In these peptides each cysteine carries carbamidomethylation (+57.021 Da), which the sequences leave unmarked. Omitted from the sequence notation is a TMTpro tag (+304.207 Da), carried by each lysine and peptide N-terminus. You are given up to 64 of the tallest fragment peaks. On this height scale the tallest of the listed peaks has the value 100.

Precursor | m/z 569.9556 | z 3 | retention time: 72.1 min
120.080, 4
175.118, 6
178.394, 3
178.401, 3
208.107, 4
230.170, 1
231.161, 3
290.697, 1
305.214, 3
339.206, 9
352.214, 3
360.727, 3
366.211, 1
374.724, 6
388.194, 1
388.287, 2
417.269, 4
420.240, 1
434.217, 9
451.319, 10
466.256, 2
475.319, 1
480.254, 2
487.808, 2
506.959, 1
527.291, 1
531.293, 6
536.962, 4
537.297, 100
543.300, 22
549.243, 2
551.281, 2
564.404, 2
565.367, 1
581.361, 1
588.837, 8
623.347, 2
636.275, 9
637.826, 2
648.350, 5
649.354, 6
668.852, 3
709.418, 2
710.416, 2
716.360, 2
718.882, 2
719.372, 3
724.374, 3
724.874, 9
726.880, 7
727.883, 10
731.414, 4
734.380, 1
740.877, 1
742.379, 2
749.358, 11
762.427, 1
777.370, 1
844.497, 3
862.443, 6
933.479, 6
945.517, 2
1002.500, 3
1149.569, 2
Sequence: RFS[Phospho]ALLSDCVR
Confidence in the match: firm, 99%
Close rivals: n/a
Mods: phosphorylation on S3
Molecular formula: C64[13C]7H120N19[15N]2O23PS
Monoisotopic mass: 1706.8500 Da
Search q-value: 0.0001
Protein: Protein Niban 1 (NIBAN1, Q9BZQ8)
Organism: Homo sapiens
Precursor neutral mass: 1706.845 Da
Order not shown by the fragments: F2-S3, C9-V10
Peak assignments: prec-H3PO4+++ (537.297), y6 (749.358), y5 (636.275), y3 (434.217), b3-H3PO4++ (339.206), b8-H3PO4++ (588.837), y1 (175.118), y7 (862.443), b4-H3PO4++ (374.724), y8 (933.479), imm. F (120.080), b9-H3PO4++ (668.852), y9-H3PO4 (1002.500), tag ion (305.214), b1++ (231.161), b8++ (637.826), b5++ (480.254), y4 (549.243), y10-H3PO4 (1149.569), b6-H3PO4++ (487.808), b3++ (388.194)

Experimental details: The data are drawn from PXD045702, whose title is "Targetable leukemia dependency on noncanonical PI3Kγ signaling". The biological source of the sample is Homo sapiens. Conditions of this sample: extract: phosphopeptide enrichment (Fe-NTA). Proteins were digested with trypsin. The peptide ions were fragmented by HCD; the mass spectrometer was Orbitrap Fusion Lumos.